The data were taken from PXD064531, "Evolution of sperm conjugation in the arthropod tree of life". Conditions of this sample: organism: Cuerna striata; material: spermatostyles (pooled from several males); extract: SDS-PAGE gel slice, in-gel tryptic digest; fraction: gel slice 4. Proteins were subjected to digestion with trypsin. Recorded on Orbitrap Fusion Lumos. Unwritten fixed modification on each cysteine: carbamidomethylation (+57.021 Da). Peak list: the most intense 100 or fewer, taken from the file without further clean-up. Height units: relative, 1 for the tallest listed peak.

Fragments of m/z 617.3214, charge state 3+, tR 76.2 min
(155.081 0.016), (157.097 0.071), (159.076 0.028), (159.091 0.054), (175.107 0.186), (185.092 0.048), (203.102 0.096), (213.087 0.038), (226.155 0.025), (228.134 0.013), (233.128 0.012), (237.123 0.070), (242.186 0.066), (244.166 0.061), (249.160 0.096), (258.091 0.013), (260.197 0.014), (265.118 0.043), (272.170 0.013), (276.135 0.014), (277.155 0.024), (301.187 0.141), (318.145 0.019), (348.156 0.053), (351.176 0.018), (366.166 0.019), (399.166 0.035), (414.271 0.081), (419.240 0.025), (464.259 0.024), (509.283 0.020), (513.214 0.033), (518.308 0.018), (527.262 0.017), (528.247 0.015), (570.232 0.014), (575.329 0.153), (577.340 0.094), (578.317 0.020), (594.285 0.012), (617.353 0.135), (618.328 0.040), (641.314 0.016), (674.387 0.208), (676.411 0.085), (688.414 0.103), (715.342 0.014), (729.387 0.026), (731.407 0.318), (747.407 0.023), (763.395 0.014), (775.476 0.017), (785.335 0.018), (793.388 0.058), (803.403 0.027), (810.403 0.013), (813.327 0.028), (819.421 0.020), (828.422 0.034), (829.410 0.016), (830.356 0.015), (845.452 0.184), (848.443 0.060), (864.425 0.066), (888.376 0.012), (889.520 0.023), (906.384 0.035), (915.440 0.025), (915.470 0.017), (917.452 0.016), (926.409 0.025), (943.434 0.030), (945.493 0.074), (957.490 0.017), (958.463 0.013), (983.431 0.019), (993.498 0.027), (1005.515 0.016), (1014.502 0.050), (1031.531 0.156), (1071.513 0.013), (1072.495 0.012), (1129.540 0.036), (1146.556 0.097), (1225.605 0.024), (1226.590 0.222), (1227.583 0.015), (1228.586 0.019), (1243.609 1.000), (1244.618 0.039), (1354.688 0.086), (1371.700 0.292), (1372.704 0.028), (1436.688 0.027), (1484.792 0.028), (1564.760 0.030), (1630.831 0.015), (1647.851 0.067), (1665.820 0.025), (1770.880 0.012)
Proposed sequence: TTYLKPDWNGPYLGPK, 99%
Modified residues: none; Elemental formula: C88H128N20O24; Mass error: +0.7 ppm; Share of listed intensity explained: 71%; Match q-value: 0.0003; Measured neutral mass: 1848.942 Da
Assignments: y2 +PK = 244.166; y3 +G = 301.187; y4 +L = 414.271; y5 +Y = 577.340; y6 +P = 674.387; y7 +G = 731.407; y8 +N = 845.452; y9 +W = 1031.531; y10 +D = 1146.556; y11 +P = 1243.609; y12 +K = 1371.700; y13 +L = 1484.792; y14 +Y = 1647.851; b2 +TT = 203.102; b3 +Y = 366.166; b7 = 819.421; b12 = 1436.688; y2-H2O = 226.155; y8-NH3 = 828.422; y9-NH3 = 1014.502; y10-NH3 = 1129.540; y11-H2O = 1225.605; y11-NH3 = 1226.590; y12-NH3 = 1354.688; y14-NH3 = 1630.831; b2-H2O = 185.092; b3-H2O = 348.156; a2 = 175.107; internal GP = 155.081; internal PD = 213.087; internal TY-CO = 237.123; internal LK = 242.186; internal YL-CO = 249.160; internal TY = 265.118; internal YL = 277.155; internal GPY = 318.145; internal PDW = 399.166; internal KPDW = 527.262; internal PDWNG = 570.232; imm. W = 159.091; y11-NH3 iso1 = 1227.583; y11-NH3 iso2 = 1228.586; y11 iso1 = 1244.618; y12 iso1 = 1372.704